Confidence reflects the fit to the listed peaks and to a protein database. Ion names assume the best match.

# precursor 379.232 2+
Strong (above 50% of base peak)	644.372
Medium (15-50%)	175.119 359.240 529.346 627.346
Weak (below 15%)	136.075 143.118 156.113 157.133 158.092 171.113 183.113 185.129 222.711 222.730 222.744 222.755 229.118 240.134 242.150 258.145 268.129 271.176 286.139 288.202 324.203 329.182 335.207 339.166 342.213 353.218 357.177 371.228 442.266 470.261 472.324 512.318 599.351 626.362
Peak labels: y1 +R (175.119), y2 +I (288.202), y4 +AL (472.324), y5 +G (529.346), b2 +DI (229.118), b3 +G (286.139), b4 +A (357.177), b5 +L (470.261), y1-17 (158.092), y2-17 (271.176), y5-17 (512.318), b3-18 (268.129), b4-18 (339.166), a3 (258.145), a4 (329.182), a5 (442.266), int IGA (242.150)
Best candidate: DIGALIR
Probability correct: 60%
Runners-up: IDGALIR (confidence 35%)
These differ by one swap of neighbours.
Neutral mass: 756.449 Da

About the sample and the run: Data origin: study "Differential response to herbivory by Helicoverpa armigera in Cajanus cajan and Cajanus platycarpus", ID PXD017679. Sampled organism(s): Cajanus cajan. Recorded for this sample: material: leaf. The peptides result from digestion with trypsin. Measured on Q Exactive HF.